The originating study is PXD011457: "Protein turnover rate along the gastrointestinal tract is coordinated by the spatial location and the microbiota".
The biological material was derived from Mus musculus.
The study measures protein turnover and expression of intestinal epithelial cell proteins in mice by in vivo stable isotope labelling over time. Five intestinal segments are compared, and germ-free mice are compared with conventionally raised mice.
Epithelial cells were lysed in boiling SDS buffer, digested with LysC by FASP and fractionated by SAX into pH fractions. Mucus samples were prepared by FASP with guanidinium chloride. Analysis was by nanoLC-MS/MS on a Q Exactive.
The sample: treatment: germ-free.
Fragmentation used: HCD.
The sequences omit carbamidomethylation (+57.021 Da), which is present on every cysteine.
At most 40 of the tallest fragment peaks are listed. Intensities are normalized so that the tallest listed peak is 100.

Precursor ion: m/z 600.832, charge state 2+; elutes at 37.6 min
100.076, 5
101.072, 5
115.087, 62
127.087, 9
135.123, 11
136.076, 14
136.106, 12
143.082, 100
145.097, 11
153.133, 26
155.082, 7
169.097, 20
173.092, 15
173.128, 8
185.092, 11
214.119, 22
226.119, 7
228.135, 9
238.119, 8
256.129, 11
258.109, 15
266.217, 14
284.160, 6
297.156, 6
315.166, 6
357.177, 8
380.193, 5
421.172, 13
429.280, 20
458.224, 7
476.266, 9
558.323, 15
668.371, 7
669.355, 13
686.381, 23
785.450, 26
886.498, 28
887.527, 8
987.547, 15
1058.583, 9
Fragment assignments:
ion	m/z
y1	153.13
y2	266.22
y3	429.28
y4	558.32
y5	686.38
y6	785.45
y7	886.50
y8	987.55
y9	1058.58
b2	143.08
b3	214.12
b4	315.17
y1-H2O	135.12
y1-NH3	136.11
y5-H2O	668.37
y5-NH3	669.36
b4-H2O	297.16
a2	115.09
internal AT-CO	145.10
internal AT-H2O	155.08
internal AT	173.09
internal VQ	228.14
internal QE	258.11
internal VQE	357.18
internal QEY	421.17
internal TVQE	458.22
imm(Q)	101.07
imm(Y)	136.08
Sequence: AAATTVQEYLK(+6.02) (prob. 99%)
Matched intensity: 83% | Cleavages seen: 9 of 10 | Protein: Villin-1 (Vil1, Q62468) | Organism: Mus musculus | Measured neutral mass: 1199.649 Da